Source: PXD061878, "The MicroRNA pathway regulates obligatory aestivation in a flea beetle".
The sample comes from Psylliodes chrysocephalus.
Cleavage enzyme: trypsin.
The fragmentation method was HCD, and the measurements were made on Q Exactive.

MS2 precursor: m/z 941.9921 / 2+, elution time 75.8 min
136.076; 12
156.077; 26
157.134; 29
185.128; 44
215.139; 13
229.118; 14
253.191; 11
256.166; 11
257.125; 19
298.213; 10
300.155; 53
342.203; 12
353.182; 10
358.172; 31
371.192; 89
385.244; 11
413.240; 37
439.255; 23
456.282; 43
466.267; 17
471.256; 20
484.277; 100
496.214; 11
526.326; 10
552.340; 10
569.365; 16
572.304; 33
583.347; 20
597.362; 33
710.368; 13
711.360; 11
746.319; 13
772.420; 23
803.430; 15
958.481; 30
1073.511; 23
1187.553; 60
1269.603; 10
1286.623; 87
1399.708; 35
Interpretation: ALADLIVNDGESLTLTTH (prob. 99%)
Calculated mass: 1881.9684 Da
Error: +0.7 ppm
Intensity explained: 84%
Bonds covered: 14 of 17
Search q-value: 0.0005
From protein: non-specific serine/threonine protein kinase (PSYICH_LOCUS4557, A0A9P0CR31)
Species: Psylliodes chrysocephalus
Assigned peaks:
156.077 → y1
157.134 → a2
185.128 → b2
215.139 → internal LT
229.118 → internal DL
256.166 → b3
257.125 → y2
300.155 → internal LAD
342.203 → internal DLI
353.182 → b4-18
358.172 → y3
371.192 → b4
413.240 → internal LADL
456.282 → a5
466.267 → b5-18
471.256 → y4
484.277 → b5
569.365 → a6
572.304 → y5
597.362 → b6
772.420 → y7
958.481 → y9
1073.511 → y10
1187.553 → y11
1269.603 → y12-17
1286.623 → y12
1399.708 → y13